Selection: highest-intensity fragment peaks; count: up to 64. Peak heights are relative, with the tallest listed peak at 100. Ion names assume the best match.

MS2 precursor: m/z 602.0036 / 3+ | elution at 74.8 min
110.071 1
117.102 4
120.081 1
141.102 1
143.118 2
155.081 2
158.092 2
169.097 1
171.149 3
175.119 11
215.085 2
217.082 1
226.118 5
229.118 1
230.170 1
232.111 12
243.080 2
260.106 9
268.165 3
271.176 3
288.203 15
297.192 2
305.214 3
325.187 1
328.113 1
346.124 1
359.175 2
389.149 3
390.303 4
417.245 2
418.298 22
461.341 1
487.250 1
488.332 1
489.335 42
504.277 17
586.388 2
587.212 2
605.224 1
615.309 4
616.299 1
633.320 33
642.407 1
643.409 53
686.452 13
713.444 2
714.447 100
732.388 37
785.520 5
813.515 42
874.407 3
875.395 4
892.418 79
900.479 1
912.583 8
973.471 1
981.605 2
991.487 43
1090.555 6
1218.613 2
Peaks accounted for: int(AP-CO) 141.102; int(PG) 155.081; y1-NH3 158.092; int(AP) 169.097; y1 175.119; int(ES) 217.082; int(APG) 226.118; int(VE) 229.118; int(VC[Carbamidomethyl]-CO) 232.111; int(VC[Carbamidomethyl]) 260.106; y2-NH3 271.176; y2 288.203; cleaved tag 305.214; int(PGAV) 325.187; int(ESE-H2O) 328.113; int(ESE) 346.124; int(VVC[Carbamidomethyl]) 359.175; int(C[Carbamidomethyl]VE) 389.149; a1 390.303; y3 417.245; b1 418.298; a2 461.341; y4-NH3 487.250; b2 489.335; y4 504.277; b3 586.388; y5-H2O 615.309; y5-NH3 616.299; y5 633.320; b4 643.409; a5 686.452; b5 714.447; y6 732.388; a6 785.520; b6 813.515; y7-H2O 874.407; y7-NH3 875.395; y7 892.418; b7 912.583; y8-H2O 973.471; y8 991.487; y9 1090.555; y11 1218.613
Sequence: [TMTpro]-IAPGAVVC[Carbamidomethyl]VESEIR [99%]
Formula: C72[13C]7H135N19[15N]2O24S; Calculated mass: 1802.9885 Da; Backbone bonds with an ion: 13 of 13; Measured neutral mass: 1802.989 Da; Residues the ladder does not order: none

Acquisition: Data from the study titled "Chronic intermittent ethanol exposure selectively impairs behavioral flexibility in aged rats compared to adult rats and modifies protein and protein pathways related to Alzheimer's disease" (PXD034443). Sample from Rattus norvegicus. Sample details: material: hippocampus; time: young adult (8 weeks old at start); tmt mix: ethanol gavage and water gavage rats; fraction: 24. The enzyme used for digestion was trypsin. Instrument of acquisition: Q Exactive HF.